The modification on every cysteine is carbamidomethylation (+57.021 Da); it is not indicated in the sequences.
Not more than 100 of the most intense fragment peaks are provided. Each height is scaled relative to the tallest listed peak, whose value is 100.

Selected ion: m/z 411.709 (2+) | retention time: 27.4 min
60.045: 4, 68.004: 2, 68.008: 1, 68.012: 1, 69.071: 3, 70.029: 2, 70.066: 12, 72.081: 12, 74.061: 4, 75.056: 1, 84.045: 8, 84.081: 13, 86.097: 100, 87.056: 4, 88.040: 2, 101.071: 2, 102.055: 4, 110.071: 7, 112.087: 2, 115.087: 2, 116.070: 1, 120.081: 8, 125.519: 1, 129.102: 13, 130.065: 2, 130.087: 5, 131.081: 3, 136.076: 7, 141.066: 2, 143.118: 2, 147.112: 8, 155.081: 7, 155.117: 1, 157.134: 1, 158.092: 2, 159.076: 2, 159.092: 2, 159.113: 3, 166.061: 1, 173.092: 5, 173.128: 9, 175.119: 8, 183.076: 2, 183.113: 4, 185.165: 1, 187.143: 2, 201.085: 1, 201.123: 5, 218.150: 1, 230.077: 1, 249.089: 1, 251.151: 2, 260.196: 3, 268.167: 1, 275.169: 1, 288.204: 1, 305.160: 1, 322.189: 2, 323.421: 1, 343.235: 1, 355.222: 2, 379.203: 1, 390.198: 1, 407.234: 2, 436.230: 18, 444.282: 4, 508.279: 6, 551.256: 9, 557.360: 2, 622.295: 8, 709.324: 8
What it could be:
- ISAN(deam)GGFR [0.99]
Chemical formula: C35H55N11O12
Calculated mass: 821.4032 Da
Bond coverage: 6 of 7
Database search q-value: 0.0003
Order not fixed by the main ion series: none
Marked peaks: 175.119 (y1); 322.189 (y2); 436.230 (y4); 551.256 (y5); 622.295 (y6); 709.324 (y7); 201.123 (b2); 158.092 (y1-NH3); 305.160 (y2-NH3); 183.113 (b2-H2O); 173.128 (a2); 131.081 (int SA-CO); 141.066 (int SA-H2O); 159.076 (int SA); 230.077 (int N(deam)GG); 60.045 (imm. S); 86.097 (imm. L/I); 112.087 (imm. R-NH3); 120.081 (imm. F)

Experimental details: The digestion used trypsin. The instrument was Q Exactive, and the fragmentation method was HCD.